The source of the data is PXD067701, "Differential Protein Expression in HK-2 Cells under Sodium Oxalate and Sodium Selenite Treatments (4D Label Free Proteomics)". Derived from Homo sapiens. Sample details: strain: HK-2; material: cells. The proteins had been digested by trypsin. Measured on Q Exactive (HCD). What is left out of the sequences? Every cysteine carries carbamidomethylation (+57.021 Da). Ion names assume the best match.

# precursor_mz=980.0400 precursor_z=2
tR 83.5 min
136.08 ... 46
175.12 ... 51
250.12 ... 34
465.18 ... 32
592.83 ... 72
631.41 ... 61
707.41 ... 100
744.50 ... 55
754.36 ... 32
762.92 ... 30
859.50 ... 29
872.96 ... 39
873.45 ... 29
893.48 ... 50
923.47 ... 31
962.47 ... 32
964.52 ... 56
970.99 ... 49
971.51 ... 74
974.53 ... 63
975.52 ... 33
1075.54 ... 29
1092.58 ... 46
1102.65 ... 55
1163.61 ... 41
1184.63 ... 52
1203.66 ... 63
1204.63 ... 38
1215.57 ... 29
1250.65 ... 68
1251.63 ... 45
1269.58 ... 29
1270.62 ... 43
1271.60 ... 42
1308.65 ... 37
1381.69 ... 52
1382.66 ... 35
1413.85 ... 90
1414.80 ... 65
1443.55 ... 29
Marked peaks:
- 175.12: y1
- 707.41: y12++
- 762.92: y13-H2O++
- 859.50: y7
- 872.96: y15++
- 923.47: y16++
- 971.51: parent-NH3++
- 974.53: y8
- 1102.65: y9
- 1203.66: y10
- 1215.57: b11
Candidates, best first:
- ITSDEPLTKDDIPVFLR	0.99
Elemental formula: C88H143N21O29
Bonds covered: 9 of 16
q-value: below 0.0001
Protein match: Ataxin-10 (ATXN10, Q9UBB4)
Position in protein: 254-270
Observed mass: 1958.065 Da
Order taken from the database: S3-E5, P6-L7, I12-L16